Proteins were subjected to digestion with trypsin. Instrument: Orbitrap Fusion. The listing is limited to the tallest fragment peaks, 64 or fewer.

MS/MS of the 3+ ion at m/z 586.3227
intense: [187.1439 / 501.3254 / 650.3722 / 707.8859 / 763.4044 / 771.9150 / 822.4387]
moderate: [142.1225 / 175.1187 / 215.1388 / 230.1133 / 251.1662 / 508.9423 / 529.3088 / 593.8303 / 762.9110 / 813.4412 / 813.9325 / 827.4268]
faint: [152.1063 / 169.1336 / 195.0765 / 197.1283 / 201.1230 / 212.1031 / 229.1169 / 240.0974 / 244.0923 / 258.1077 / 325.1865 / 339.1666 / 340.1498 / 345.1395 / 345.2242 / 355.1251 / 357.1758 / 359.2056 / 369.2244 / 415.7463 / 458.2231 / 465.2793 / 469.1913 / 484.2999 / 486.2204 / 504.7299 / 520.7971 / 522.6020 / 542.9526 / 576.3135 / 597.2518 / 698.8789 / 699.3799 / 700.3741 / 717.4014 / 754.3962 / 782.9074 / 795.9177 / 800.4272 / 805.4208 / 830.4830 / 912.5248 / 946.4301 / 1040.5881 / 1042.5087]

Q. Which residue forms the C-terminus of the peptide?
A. R (arginine).

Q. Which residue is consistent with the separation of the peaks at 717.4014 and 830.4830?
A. The difference is 113.0816, which corresponds to leucine or isoleucine (L/I), residue mass 113.0841.

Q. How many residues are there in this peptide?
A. Length: 15 residues.

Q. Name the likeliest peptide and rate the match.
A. ITQDLEQVITDGLRR, 0.99

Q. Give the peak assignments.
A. 822.4387 (y(14)++), 771.9150 (y(13)++), 707.8859 (y(12)++), 650.3722 (y(11)++), 763.4044 (y(13)-NH3++), 501.3254 (y(4)+), 187.1439 (a(2)+), 593.8303 (y(10)++), 529.3088 (y(9)++), 215.1388 (b(2)+), 175.1187 (y(1)+), 762.9110 (y(13)-H2O++), 813.4412 (y(14)-H2O++), 813.9325 (y(14)-NH3++), 230.1133 (int(TQ)), 251.1662 (y(4)++), 700.3741 (y(6)-NH3+), 465.2793 (y(8)++), 244.0923 (int(QD)), 520.7971 (y(9)-NH3++), 912.5248 (y(8)-NH3+), 415.7463 (y(7)++), 345.1395 (int(TQD)), 484.2999 (y(4)-NH3+), 699.3799 (y(12)-H2O++ 13C), 486.2204 (int(QDLE)), 458.2231 (b(4)+), 197.1283 (b(2)-H2O+), 698.8789 (y(12)-H2O++), 717.4014 (y(6)+), 240.0974 (int(EQ-H2O)), 1040.5881 (y(9)-NH3+), 357.1758 (int(QDL)), 201.1230 (int(DL-CO)), 359.2056 (y(6)++), 212.1031 (int(TQ-H2O)), 830.4830 (y(7)+), 325.1865 (b(3)-H2O+), 258.1077 (int(EQ)), 229.1169 (int(DL))

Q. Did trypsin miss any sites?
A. Yes, 1; the enzyme did not cut after R14.

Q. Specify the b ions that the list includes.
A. b2 and b4.

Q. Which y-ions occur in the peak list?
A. y1, y4, y6, y7, y8, y9, y10, y11, y12, y13 and y14.